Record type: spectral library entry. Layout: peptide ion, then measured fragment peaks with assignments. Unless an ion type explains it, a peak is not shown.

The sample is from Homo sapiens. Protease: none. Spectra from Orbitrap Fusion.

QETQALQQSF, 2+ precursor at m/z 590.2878
101.069 | 0.534 a1
120.081 | 0.641 F immonium
166.086 | 1.000 y1
188.103 | 0.055 internal-QS-CO
198.088 | 0.093 internal-QS-H2O
216.098 | 0.135 internal-QS
230.114 | 0.468 a2
235.108 | 0.116 y2-H2O
240.099 | 0.402 b2-H2O
241.082 | 0.153 b2-NH3
242.150 | 0.167 internal-LQ
253.119 | 0.715 y2
257.125 | 0.177 internal-QQ
258.109 | 0.244 b2
283.141 | 0.057 internal-TQA-H2O
301.151 | 0.283 internal-TQA
313.187 | 0.167 internal-QAL
341.146 | 0.381 b3-H2O
342.130 | 0.203 b3-NH3
359.157 | 0.205 b3
363.167 | 0.337 y3-H2O
364.151 | 0.067 y3-NH3
381.177 | 0.066 y3
430.194 | 0.064 internal-ETQA
469.205 | 0.263 b4-H2O
470.190 | 0.381 b4-NH3
487.216 | 0.181 b4
491.226 | 0.315 y4-H2O
540.242 | 0.682 b5-H2O
541.227 | 0.827 b5-NH3
558.253 | 0.769 b5
643.345 | 0.062 a6
653.327 | 0.453 b6-H2O
654.309 | 0.112 b6-NH3
671.336 | 0.308 b6
781.385 | 0.206 b7-H2O
799.397 | 0.130 b7
Estimated confidence: 99%

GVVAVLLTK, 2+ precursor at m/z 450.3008
129.103 | 1.000 a2
147.113 | 0.114 y1
157.097 | 0.176 b2
230.151 | 0.146 y2-H2O
248.161 | 0.344 y2
256.166 | 0.079 b3
270.182 | 0.208 internal-VVA
284.197 | 0.274 internal-AVL
361.245 | 0.239 y3
383.266 | 0.044 internal-VAVL
397.282 | 0.132 internal-AVLL
474.331 | 0.193 y4
573.399 | 0.293 y5
644.436 | 0.420 y6
743.506 | 0.180 y7
Estimated confidence: 99%

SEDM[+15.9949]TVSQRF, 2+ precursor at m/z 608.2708
189.087 | 0.311 a2
199.072 | 0.052 b2-H2O
216.099 | 0.039 internal-SQ
217.082 | 0.219 b2
227.067 | 0.019 internal-ED-H2O
245.077 | 0.025 internal-ED
263.070 | 0.118 internal-DM[+15.9949]
305.162 | 0.036 y2-NH3
314.099 | 0.038 b3-H2O
322.188 | 0.077 y2
332.109 | 0.230 b3
346.107 | 0.083 internal-DM[+15.9949]T-H2O
364.117 | 0.039 internal-DM[+15.9949]T
372.200 | 0.039 internal-SQR
415.148 | 0.021 b4-CH4SO
450.249 | 0.109 y3
479.146 | 0.037 b4
491.228 | 0.024 y8-H2O^2
516.193 | 0.025 b5-CH4SO
520.252 | 0.058 y4-NH3
537.279 | 1.000 y4
562.182 | 0.040 b5-H2O
619.320 | 0.021 y5-NH3
636.348 | 0.616 y5
719.386 | 0.288 y6-H2O
720.372 | 0.044 y6-NH3
737.395 | 0.835 y6
820.433 | 0.308 y7-CH4SO
866.425 | 0.036 y7-H2O
884.429 | 0.126 y7
935.460 | 0.670 y8-CH4SO
981.448 | 0.043 y8-H2O
999.457 | 0.228 y8
Estimated confidence: 99%